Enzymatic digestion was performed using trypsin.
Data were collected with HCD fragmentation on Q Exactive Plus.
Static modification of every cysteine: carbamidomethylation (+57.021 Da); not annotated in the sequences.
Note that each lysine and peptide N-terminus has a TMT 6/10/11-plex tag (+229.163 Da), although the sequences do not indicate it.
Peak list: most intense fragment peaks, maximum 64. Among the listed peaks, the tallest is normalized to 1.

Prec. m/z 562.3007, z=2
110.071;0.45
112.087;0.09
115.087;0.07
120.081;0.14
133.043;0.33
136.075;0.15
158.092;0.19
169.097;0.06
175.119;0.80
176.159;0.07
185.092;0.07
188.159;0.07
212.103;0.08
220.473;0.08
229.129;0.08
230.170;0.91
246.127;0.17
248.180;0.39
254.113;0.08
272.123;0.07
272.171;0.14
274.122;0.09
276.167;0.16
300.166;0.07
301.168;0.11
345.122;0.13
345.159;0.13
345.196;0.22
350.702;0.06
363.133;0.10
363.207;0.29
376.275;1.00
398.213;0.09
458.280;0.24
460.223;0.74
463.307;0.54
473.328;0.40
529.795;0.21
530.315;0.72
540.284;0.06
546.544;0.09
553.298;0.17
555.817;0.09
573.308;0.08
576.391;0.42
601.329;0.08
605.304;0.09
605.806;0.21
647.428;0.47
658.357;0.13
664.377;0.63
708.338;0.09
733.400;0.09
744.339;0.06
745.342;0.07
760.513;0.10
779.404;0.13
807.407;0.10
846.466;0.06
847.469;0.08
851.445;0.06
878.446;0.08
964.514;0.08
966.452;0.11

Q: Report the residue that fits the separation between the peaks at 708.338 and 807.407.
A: gap=99.069; residue=valine (V); residue mass=99.068

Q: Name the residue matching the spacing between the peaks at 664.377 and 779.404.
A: Taking the difference yields 115.027, in agreement with aspartate (D), residue mass 115.027.

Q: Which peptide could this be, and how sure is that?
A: DDFTVAAR
Chance of being right: 0.99
Lower-ranked matches: none found

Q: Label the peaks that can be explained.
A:
112.09: immonium R-NH3
120.08: immonium F
158.09: y1-NH3
175.12: y1
229.13: y2-NH3
230.17: tag ion
300.17: y3-NH3
345.20: b1
460.22: b2
553.30: prec-H2O++
664.38: y6
708.34: b4
779.40: y7
807.41: b5
878.45: b6

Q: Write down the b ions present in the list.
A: b1, b2, b4, b5 and b6.

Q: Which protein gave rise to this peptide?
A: Amino acid ABC transporter substrate-binding protein (DQK91_17565, A0A6P1ZCS0), residues 154 to 161.

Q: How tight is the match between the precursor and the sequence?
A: That is an error of -0.3 ppm, since the calculated m/z is 562.3009.